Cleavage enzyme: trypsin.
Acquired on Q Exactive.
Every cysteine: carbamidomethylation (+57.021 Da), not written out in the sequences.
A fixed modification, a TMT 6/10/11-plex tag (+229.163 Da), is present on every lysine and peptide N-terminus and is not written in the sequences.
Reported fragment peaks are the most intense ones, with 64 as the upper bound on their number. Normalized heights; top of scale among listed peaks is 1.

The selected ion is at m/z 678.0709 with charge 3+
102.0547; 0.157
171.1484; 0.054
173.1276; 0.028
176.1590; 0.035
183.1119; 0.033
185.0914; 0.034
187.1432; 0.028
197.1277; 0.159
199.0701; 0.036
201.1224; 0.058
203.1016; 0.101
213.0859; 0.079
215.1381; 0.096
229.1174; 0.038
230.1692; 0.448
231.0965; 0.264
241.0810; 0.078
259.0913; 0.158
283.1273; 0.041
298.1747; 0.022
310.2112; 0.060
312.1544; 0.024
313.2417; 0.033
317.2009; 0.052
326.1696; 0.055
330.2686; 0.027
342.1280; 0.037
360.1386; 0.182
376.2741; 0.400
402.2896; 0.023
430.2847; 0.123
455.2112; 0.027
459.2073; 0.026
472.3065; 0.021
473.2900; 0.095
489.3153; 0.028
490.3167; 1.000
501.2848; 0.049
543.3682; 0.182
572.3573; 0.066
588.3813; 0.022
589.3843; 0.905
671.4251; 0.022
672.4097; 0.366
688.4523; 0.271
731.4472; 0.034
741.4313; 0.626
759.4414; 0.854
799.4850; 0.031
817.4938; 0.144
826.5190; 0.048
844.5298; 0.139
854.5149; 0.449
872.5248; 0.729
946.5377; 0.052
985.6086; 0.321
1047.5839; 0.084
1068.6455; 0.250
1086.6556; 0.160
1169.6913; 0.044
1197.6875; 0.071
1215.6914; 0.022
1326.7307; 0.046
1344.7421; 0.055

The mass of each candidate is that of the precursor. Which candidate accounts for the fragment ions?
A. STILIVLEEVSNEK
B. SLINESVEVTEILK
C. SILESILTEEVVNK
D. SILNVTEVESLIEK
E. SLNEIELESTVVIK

Answer: C

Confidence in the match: secure, 99%
Ions assigned: 376.2741 is y1, 490.3167 is y2, 589.3843 is y3, 688.4523 is y4, 817.4938 is y5, 946.5377 is y6, 1047.5839 is y7, 317.2009 is b1, 430.2847 is b2, 543.3682 is b3, 672.4097 is b4, 759.4414 is b5, 872.5248 is b6, 985.6086 is b7, 1086.6556 is b8, 1215.6914 is b9, 1344.7421 is b10, 472.3065 is y2-H2O, 473.2900 is y2-NH3, 572.3573 is y3-NH3, 671.4251 is y4-NH3, 799.4850 is y5-H2O, 741.4313 is b5-H2O, 854.5149 is b6-H2O, 1068.6455 is b8-H2O, 1197.6875 is b9-H2O, 1326.7307 is b10-H2O, 402.2896 is a2, 731.4472 is a5, 844.5298 is a6, 173.1276 is int. SI-CO, 183.1119 is int. SI-H2O, 187.1432 is int. LT-CO, 197.1277 is int. LT-H2O, 201.1224 is int. SI, 203.1016 is int. TE-CO, 213.0859 is int. TE-H2O, 215.1381 is int. LT, 229.1174 is int. EV, 231.0965 is int. TE, 241.0810 is int. EE-H2O, 259.0913 is int. EE, 342.1280 is int. TEE-H2O, 360.1386 is int. TEE, 459.2073 is int. TEEV, 102.0547 is imm. E, 230.1692 is cleaved tag